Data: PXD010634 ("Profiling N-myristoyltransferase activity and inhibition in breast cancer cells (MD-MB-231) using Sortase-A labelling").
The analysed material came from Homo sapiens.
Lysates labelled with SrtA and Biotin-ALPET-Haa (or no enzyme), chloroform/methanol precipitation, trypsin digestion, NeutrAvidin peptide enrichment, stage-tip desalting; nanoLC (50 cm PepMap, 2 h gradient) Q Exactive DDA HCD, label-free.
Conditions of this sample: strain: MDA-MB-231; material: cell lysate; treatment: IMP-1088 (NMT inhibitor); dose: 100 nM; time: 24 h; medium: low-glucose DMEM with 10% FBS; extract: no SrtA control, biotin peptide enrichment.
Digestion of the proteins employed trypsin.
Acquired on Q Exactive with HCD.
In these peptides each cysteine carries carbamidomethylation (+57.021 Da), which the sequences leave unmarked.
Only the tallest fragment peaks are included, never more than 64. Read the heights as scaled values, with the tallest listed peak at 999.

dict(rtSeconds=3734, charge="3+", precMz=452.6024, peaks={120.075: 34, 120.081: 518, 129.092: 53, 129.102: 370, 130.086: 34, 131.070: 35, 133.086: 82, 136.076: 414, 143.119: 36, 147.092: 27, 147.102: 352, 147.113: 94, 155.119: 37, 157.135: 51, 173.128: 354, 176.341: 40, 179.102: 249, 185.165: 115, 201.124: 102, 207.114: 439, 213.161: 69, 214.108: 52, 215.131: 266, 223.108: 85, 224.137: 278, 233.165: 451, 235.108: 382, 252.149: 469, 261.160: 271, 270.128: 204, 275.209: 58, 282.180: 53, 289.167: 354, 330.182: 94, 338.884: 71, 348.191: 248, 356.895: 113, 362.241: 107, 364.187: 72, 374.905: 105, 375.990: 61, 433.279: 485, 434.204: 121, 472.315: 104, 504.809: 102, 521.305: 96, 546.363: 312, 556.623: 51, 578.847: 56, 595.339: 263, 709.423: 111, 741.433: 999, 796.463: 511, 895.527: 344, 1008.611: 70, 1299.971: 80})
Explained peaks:
imm(F): 120.081
y7: 796.463
y4: 433.279
imm(Y): 136.076
y1-H2O: 129.102
a2: 173.128
y8: 895.527
y5: 546.363
b3: 348.191
y6: 709.423
y3: 362.241
y9 2+: 504.809
b2: 201.124
y1: 147.113
b3-H2O: 330.182
int(SYI): 364.187
y9: 1008.611
y2: 275.209
y1-NH3: 130.086
Hits:
  LSFLVSYIASKK	0.99
Chemical formula: C65H106N14O17
Explained intensity: 40%
Bonds covered: 10 of 11
From protein: Glutamine--tRNA ligase (QARS1, P47897)
Residues: 69-80
Protein's organism: Homo sapiens
Observed mass: 1354.785 Da